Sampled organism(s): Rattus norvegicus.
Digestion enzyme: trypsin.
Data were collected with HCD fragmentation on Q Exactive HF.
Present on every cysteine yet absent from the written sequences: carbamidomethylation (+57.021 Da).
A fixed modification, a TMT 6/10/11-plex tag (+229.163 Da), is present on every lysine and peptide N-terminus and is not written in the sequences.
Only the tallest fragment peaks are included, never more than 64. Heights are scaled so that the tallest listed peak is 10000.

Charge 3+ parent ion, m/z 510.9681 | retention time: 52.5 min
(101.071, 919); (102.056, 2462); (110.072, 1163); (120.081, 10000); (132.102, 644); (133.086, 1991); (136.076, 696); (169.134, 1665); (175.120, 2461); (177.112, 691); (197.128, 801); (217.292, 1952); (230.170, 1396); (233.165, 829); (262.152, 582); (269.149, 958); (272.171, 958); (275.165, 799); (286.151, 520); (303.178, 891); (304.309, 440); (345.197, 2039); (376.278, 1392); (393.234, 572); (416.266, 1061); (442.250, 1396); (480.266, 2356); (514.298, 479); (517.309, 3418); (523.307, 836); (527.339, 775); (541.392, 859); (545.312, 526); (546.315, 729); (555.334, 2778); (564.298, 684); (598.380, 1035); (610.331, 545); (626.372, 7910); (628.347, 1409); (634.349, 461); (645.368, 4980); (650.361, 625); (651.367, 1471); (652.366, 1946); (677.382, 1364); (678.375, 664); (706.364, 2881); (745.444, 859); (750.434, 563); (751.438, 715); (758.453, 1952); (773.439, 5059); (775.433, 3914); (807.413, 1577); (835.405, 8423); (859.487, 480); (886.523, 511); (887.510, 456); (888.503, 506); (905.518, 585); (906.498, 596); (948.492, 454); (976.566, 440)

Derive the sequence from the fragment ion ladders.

The neutral mass of the precursor (m/z 510.9681, 3+) is 1529.882 Da.

The y series is read from the C-terminus and starts from water plus a proton (19.018):
y1 175.120: +156.102 = R
y2 303.178: +128.058 = Q
y3 416.266: +113.088 = L/I
y4 517.309: +101.043 = T
y5 645.368: +128.059 = Q
y6 758.453: +113.085 = L/I
y7 905.518: +147.065 = F
y8 976.566: +71.048 = A
From the last y ion to the intact peptide (MH+): 554.32 = a stretch that the mass alone does not identify

b ladder as read from the N-terminus, with a proton (1.007) as the base:
b1 345.197: +344.190 = D with the terminal +229.16
b2 442.250: +97.053 = P
b3 555.334: +113.084 = L/I
b4 626.372: +71.038 = A
b5 773.439: +147.067 = F
b6 886.523: +113.084 = L/I

Matched peptide: DPLAFLQTLQR. Calculated mass: 1529.877 Da. Note that the steps do not separate L from I.

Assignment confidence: 99%
Peak labels:
imm Q 101.071
imm F 120.081
y1 175.120
tag ion 230.170
y2-NH3 286.151
y2 303.178
b1 345.197
y3 416.266
b2 442.250
y8-NH3(2+) 480.266
y4 517.309
a3 527.339
b3 555.334
a4 598.380
b4 626.372
y5-NH3 628.347
y5 645.368
a5 745.444
y6 758.453
b5 773.439
b6 886.523
y7-H2O 887.510
y7 905.518
y8 976.566